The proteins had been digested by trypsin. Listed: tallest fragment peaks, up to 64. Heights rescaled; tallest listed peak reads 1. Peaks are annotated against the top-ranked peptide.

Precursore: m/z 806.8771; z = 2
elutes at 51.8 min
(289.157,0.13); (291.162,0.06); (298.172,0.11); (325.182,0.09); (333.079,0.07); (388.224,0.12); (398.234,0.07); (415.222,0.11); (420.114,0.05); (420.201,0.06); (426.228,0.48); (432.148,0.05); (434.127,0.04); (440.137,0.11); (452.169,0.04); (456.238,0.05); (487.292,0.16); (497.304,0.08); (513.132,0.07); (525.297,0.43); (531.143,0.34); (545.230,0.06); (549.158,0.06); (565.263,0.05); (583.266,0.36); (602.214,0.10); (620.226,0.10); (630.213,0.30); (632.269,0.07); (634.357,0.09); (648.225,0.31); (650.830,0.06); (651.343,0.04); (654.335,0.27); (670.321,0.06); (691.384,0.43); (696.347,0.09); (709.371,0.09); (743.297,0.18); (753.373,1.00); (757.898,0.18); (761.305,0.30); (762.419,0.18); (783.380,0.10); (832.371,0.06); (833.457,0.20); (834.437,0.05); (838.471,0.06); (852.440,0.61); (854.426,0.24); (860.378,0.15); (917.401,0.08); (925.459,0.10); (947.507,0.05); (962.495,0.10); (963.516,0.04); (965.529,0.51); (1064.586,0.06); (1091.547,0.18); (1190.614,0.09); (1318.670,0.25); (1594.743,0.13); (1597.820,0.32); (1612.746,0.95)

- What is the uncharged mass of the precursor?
  With 1.00728 as the proton mass, (m/z − 1.00728) × 2 = 1611.740 Da.

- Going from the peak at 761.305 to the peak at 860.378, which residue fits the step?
  Peak-to-peak difference 99.073; matches valine (V), residue mass 99.068.

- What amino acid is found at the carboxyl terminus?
  Lysine, i.e. K.

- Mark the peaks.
  753.373: y7, 852.440: y8, 965.529: y9, 583.266: y5, 531.143: b5-H2O, 648.225: b6, 761.305: b7, 630.213: b6-H2O, 743.297: b7-H2O, 860.378: b8, 620.226: a6, 696.347: y6, 917.401: b9, 1064.586: y10, 549.158: b5, 420.201: y4, 291.162: y3, 670.321: y12^2, 565.263: y5-H2O, 834.437: y8-H2O, 420.114: int(SGC[+57.0215]N[+0.9840]), 947.507: y9-H2O, 432.148: int(GC[+57.0215]N[+0.9840]V), 434.127: b4

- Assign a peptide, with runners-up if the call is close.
  ESGC[+57.0215]N[+0.9840]VIVGLYEGSK
Reliability: high

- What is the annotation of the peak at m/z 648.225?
  The peak at m/z 648.225 is b6: the first 6 residues (ESGCNV), charge 1+.

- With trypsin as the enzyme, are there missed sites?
  There are none.

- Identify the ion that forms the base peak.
  Ion: y7. m/z: 753.373. Corresponds to the last 7 residues (GLYEGSK), charge 1+.

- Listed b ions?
  b4, b5, b6, b7, b8 and b9.